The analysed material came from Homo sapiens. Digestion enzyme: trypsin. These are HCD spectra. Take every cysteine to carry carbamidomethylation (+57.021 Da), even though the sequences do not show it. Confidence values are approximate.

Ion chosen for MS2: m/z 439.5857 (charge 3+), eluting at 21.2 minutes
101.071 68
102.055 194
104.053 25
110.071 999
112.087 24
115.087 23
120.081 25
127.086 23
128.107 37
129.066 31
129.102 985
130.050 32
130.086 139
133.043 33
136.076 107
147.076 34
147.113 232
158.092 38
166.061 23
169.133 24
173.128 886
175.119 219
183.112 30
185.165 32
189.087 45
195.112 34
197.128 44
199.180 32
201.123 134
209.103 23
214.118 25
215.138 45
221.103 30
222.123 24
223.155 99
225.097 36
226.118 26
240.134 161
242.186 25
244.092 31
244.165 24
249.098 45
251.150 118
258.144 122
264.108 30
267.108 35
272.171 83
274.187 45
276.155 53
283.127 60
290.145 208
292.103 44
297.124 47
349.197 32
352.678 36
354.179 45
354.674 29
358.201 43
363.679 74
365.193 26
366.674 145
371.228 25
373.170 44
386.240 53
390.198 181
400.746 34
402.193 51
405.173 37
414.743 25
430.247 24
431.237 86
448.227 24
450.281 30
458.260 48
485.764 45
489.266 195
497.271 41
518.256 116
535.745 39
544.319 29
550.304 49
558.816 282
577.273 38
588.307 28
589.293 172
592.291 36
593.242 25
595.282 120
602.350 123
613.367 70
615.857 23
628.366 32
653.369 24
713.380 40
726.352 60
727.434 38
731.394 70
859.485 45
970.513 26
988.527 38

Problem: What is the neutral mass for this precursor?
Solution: Result 1315.735 Da; calc: (m/z − 1.00728) × 3.

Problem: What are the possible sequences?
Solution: SLKEKELVNEK
Confidence in the match: high, 99%

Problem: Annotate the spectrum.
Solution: 129.102 y1-H2O, 173.128 a2, 558.816 y9++, 147.113 y1, 489.266 y4, 102.055 imm E, 390.198 y3, 130.086 y1-NH3, 201.123 b2, 602.350 y5, 258.144 y2-H2O, 731.394 y6, 386.240 int(KEK), 276.155 y2, 550.304 y9-NH3++, 458.260 b4, 485.764 y8-H2O++, 859.485 y7, 373.170 y3-NH3, 358.201 b6++, 713.380 y6-H2O, 988.527 y8, 349.197 b6-H2O++, 183.112 b2-H2O, 970.513 y8-H2O, 414.743 b7++, 371.228 int(LKE), 430.247 y7++

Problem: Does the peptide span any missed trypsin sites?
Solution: Count: 2. Location: after K3 and K5.